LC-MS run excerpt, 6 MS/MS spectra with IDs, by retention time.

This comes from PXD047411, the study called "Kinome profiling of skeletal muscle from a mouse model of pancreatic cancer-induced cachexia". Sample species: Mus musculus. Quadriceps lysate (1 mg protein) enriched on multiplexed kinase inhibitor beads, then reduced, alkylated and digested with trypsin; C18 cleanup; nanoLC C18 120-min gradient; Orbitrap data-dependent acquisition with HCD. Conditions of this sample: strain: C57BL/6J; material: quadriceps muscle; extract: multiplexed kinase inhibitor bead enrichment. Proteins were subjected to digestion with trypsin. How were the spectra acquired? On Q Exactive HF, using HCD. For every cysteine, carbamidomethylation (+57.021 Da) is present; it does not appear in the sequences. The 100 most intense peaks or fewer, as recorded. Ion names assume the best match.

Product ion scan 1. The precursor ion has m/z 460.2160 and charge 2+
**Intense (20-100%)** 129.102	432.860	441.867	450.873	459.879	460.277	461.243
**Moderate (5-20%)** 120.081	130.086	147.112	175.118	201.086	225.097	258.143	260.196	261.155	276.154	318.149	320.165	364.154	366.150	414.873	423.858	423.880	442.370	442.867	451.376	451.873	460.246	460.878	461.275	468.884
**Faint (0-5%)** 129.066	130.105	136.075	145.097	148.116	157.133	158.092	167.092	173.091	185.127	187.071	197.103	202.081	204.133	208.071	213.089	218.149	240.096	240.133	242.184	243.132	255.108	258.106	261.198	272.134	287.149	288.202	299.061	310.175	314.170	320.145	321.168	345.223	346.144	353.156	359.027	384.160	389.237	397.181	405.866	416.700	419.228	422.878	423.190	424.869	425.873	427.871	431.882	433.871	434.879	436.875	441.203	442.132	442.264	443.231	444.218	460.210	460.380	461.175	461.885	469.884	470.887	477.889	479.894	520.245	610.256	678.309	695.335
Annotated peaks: y1 +K at 147.112 | y2 +Y at 310.175 | y5 +QQE at 695.335 | y6 2+ +H at 416.700 | b2 +SH at 225.097 | b3 +Q at 353.156 | b5 +QE at 610.256 | y1-H2O at 129.102 | y1-NH3 at 130.086 | y5-NH3 at 678.309 | a2 at 197.103 | imm. Y at 136.075 | y1-H2O isotope at 130.105 | y1 isotope at 148.116
Suggested sequence: SHQQEYK
Certainty: fairly high
Alternatives: -
Modifications: none; Order taken from the database: Q4-E5

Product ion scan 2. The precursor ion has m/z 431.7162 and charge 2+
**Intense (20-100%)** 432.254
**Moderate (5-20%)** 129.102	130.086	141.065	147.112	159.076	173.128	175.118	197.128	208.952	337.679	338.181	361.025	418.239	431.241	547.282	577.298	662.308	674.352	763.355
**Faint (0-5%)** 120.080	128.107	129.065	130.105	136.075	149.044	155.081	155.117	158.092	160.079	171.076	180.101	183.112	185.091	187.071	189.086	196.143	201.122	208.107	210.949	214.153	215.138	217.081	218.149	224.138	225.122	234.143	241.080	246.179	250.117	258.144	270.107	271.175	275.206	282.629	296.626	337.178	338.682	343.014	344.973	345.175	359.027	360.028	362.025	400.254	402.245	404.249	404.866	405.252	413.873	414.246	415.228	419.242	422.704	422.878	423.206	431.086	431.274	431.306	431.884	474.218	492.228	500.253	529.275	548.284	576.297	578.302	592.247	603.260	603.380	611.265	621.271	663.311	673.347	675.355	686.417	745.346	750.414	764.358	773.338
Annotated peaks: y1 +R at 175.118 | y4 +GSV at 418.239 | y5 +E at 547.282 | y6 +D at 662.308 | y7 +T at 763.355 | b2 +VT at 201.122 | y1-NH3 at 158.092 | y5-H2O at 529.275 | y7-H2O at 745.346 | b2-H2O at 183.112 | a2 at 173.128 | y4 isotope at 419.242 | y5 isotope at 548.284 | y6 isotope at 663.311 | y7 isotope at 764.358
Suggested sequence: VTDEGSVR
Certainty: high
Alternatives: -
Modifications: none; Order taken from the database: G5-V7

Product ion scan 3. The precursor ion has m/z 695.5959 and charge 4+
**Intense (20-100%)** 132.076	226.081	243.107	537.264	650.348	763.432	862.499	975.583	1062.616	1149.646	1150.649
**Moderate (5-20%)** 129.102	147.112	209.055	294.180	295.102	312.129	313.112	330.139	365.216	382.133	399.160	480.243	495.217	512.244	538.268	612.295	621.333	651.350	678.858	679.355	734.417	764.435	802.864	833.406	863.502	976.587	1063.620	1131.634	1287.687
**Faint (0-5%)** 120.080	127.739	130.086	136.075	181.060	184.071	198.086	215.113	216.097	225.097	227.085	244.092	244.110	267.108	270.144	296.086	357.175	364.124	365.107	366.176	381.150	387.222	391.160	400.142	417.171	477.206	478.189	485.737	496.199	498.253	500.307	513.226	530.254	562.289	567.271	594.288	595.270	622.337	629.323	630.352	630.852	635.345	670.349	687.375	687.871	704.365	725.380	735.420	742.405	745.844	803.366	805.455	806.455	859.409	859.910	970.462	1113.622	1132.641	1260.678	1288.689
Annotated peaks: y5 at 562.289 | y7 +AA at 704.365 | y8 +E at 833.406 | y9 +H at 970.462 | y9 2+ at 485.737 | y10 2+ +Y at 567.271 | y13 2+ +ELD at 745.844 | y14 2+ +N at 802.864 | y15 2+ +L at 859.409 | b3 +VEH at 366.176 | b6 +IAA at 621.333 | b7 +L at 734.417 | b8 +A at 805.455 | imm. Y at 136.075 | b6 isotope at 622.337 | b7 isotope at 735.420 | y14 2+ isotope at 803.366 | b8 isotope at 806.455 | y15 2+ isotope at 859.910
Suggested sequence: VEHIAALAQELNELDYHEAASVNSR
Certainty: fairly high
Alternatives: -
Modifications: none; Order taken from the database: V1-H3, I4-A6, Q9-E10, E13-D15, S21-R25
Apparently also in the isolation window: NQSSLVLIGDAFK (2+), giving y1 at 147.112 | b2 at 243.107 | y2 at 294.180 | b3 at 330.139 | y3 at 365.216 | b4 at 417.171 | y4 at 480.243 | b5 at 530.254 | y5 at 537.264 | b6 at 629.323 | y6 at 650.348 | b7 at 742.405 | y7 at 763.432 | y8 at 862.499 | y9 at 975.583 | y10 at 1062.616 | y11 at 1149.646

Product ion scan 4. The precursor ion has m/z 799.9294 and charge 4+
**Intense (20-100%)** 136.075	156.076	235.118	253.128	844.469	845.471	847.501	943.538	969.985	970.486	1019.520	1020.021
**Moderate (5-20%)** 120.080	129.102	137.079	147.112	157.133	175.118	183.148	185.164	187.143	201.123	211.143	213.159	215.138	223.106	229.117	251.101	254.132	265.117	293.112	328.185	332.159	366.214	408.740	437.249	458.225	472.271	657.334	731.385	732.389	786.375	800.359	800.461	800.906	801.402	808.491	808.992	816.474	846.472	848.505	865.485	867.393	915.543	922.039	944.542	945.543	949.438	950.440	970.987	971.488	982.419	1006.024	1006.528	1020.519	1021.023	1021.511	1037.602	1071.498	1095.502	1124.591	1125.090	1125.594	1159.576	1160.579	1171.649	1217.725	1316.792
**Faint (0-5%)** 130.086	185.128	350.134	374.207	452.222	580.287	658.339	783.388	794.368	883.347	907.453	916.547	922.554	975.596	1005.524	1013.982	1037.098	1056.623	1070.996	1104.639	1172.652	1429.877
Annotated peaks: y1 +K at 147.112 | y9 at 847.501 | y10 +K at 975.596 | y11 +E at 1104.639 | y12 +L at 1217.725 | y13 +V at 1316.792 | y14 +I at 1429.877 | y16 2+ +SV at 808.491 | y20 2+ at 1037.098 | b2 +YS at 251.101 | y1-H2O at 129.102 | y1-NH3 at 130.086 | b3-H2O at 332.159 | a2 at 223.106 | imm. Y at 136.075 | imm. Y isotope at 137.079 | y16 2+ isotope at 808.992 | y9 isotope at 848.505 | y20 2+ isotope at 1037.602
Suggested sequence: YSVTATNSAGTATENLSVIVLEKPGPPVGPVK
Certainty: fairly high
Alternatives: -
Modifications: none; Order taken from the database: Y1-S2, V3-A12, T13-L16, S17-V18, P24-V31

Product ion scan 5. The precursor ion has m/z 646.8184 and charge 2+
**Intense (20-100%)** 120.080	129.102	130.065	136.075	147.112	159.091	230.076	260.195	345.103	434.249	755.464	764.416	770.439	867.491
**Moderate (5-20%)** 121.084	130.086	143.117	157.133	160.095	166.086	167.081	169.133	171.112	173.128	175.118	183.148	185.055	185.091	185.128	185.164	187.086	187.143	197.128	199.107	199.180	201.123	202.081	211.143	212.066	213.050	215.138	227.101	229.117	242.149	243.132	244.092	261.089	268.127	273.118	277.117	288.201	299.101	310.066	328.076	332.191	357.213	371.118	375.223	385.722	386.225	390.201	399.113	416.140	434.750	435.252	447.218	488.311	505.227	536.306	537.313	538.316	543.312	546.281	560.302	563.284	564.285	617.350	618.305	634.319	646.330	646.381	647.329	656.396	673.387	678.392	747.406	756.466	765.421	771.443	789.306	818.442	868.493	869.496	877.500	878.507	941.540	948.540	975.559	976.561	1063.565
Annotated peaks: y1 +K at 147.112 | y2 +I at 260.195 | y3 +D at 375.223 | y4 +I at 488.311 | y5 +E at 617.350 | y6 +F at 764.416 | y7 +I at 877.500 | y8 +A at 948.540 | y9 +D at 1063.565 | b2 +DN at 230.076 | b3 +D at 345.103 | b4 +A at 416.140 | y1-H2O at 129.102 | y1-NH3 at 130.086 | y3-H2O at 357.213 | b2-H2O at 212.066 | b2-NH3 at 213.050 | b3-NH3 at 328.076 | b4-NH3 at 399.113 | a2 at 202.081 | internal IFE at 390.201 | internal FEID at 505.227 | imm. F at 120.080 | imm. F isotope at 121.084 | y6 isotope at 765.421 | y7 isotope at 878.507
Suggested sequence: DNDAIFEIDIK
Certainty: high
Alternatives: -
Modifications: none; Order taken from the database: D1-N2
Apparently also in the isolation window: KDSVLLVWEPPIIDGGAK (3+), giving y4 at 332.191 | y5 at 447.218 | b5 at 543.312 | y6 at 560.302 | b6 at 656.396 | y7 at 673.387 | b7 at 755.464 | y8 at 770.439 | y9 at 867.491 | b8 at 941.540

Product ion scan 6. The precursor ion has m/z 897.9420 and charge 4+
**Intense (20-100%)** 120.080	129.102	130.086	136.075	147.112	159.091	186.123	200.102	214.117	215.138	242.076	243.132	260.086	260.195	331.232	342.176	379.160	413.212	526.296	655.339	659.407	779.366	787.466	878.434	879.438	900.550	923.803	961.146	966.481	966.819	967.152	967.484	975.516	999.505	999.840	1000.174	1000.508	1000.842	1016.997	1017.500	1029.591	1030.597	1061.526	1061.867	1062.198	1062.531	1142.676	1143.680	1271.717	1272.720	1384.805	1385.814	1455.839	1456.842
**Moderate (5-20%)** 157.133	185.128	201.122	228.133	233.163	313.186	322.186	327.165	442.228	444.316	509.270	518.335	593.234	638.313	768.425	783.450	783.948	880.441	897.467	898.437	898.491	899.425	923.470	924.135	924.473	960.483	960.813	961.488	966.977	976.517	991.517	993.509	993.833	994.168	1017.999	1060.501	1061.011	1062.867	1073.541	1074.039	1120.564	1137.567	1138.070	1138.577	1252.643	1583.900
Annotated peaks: y2 +FR at 322.186 | y15 2+ at 966.481 | y16 2+ +T at 1016.997 | y17 2+ +L at 1073.541 | y18 2+ +Q at 1137.567 | y23 3+ at 923.470 | y25 3+ +VE at 999.505 | y26 3+ +W at 1061.526 | b3 +GSD at 260.086 | b5 +FW at 593.234 | b3-H2O at 242.076 | imm. F at 120.080 | imm. Y at 136.075 | imm. W at 159.091 | y23 3+ isotope at 923.803 | y23 3+ 2nd isotope at 924.135 | y23 3+ 3rd isotope at 924.473 | y15 2+ isotope at 966.977 | y15 2+ 2nd isotope at 967.484 | y25 3+ isotope at 999.840 | y25 3+ 2nd isotope at 1000.174 | y25 3+ 3rd isotope at 1000.508 | y16 2+ isotope at 1017.500 | y16 2+ 2nd isotope at 1017.999 | y26 3+ isotope at 1061.867 | y26 3+ 2nd isotope at 1062.198 | y26 3+ 3rd isotope at 1062.531 | y17 2+ isotope at 1074.039 | y18 2+ isotope at 1138.070 | y18 2+ 2nd isotope at 1138.577
Suggested sequence: GSDFWVEAGHTKQLTFTVERLVENTEYEFR
Certainty: fairly high
Alternatives: -
Modifications: none; Order taken from the database: G1-D3, V6-E7, A8-K12, F16-E28, F29-R30